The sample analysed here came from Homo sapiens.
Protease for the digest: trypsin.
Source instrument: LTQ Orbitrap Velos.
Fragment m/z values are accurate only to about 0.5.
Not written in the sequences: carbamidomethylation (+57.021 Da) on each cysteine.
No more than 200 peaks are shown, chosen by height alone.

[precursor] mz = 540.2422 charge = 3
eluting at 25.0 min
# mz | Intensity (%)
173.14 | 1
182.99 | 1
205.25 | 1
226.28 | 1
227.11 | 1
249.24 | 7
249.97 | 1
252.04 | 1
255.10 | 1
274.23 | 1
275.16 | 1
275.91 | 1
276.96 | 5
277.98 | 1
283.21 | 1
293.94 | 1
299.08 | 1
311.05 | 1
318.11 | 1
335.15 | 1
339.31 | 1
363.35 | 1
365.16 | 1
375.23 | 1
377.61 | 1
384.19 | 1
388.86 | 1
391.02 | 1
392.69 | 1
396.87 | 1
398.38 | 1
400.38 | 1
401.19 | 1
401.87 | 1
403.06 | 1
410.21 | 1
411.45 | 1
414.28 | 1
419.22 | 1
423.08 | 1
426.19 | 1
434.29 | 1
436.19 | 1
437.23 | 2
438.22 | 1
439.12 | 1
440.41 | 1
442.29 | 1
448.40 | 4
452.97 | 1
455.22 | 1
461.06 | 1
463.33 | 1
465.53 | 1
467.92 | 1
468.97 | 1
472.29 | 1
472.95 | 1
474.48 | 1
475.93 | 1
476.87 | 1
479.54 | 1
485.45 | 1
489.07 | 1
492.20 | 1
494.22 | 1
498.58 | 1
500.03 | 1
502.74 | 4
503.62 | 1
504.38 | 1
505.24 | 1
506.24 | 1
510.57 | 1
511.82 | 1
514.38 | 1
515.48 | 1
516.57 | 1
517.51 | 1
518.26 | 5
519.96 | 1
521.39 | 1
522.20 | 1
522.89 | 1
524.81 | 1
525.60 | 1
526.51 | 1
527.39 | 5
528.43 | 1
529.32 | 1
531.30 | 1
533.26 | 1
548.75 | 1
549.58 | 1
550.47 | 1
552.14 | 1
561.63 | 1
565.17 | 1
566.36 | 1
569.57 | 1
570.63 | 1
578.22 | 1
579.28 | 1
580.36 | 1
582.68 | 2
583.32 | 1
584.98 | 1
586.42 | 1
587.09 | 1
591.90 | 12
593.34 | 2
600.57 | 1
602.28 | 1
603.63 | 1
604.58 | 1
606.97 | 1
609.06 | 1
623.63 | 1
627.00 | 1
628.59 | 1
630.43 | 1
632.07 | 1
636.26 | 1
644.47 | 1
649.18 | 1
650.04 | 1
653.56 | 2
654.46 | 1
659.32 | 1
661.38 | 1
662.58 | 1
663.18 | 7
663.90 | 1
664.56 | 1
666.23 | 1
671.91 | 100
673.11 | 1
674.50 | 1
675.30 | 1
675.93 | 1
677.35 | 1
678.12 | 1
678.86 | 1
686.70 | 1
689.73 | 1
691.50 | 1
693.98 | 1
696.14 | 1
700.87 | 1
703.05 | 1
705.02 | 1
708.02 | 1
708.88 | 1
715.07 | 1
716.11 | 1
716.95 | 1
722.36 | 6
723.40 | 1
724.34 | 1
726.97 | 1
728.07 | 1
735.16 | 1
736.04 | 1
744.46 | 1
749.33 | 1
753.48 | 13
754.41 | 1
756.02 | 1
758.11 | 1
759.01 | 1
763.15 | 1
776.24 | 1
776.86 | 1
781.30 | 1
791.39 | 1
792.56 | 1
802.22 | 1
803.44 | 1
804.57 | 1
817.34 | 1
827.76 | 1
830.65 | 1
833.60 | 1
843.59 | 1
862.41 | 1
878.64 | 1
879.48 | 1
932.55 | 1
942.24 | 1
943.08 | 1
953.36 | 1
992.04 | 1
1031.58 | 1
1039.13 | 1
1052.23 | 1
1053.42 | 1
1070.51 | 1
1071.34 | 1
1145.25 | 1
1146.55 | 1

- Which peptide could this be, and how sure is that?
  LYCETCDKLTCR
Confidence: 0.99

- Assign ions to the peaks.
  591.90 y9^2
671.91 y10^2
448.40 y10^3
753.48 y11^2
502.74 y11^3
276.96 b2
518.26 y8-H2O^2
582.68 y9-H2O^2
249.24 a2

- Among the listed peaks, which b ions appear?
  b2.